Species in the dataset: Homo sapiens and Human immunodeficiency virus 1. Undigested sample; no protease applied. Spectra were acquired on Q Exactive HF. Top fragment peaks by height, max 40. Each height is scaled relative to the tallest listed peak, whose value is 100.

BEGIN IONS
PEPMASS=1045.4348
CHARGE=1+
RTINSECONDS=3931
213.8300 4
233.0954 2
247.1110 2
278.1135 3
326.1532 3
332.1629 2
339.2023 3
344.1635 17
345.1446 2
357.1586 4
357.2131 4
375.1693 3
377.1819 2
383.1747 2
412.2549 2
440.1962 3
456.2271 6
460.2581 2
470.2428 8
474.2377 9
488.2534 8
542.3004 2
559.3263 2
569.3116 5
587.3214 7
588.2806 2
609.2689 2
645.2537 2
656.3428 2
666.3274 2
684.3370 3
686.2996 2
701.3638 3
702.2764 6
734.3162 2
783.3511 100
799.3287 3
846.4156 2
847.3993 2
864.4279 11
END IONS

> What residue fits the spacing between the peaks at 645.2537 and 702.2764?
A gap of 57.0227 fits glycine (G), residue mass 57.0215.

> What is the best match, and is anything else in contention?
1) MMPPMGGPPM: 99%

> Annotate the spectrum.
- y2+, 247.1110
- y3-H2O+, 326.1532
- y3+, 344.1635
- y4-H2O+, 383.1747
- int. PPMGG, 440.1962
- b6+, 645.2537
- y7+, 686.2996
- b7+, 702.2764
- y8+, 783.3511
- b8+, 799.3287
Looks chimeric with: AAITMVNYY/1 at m/z 1045.50, with y2+ 345.1446, b4+ 357.2131, b5+ 488.2534, b6+ 587.3214, b7+ 701.3638, b8+ 864.4279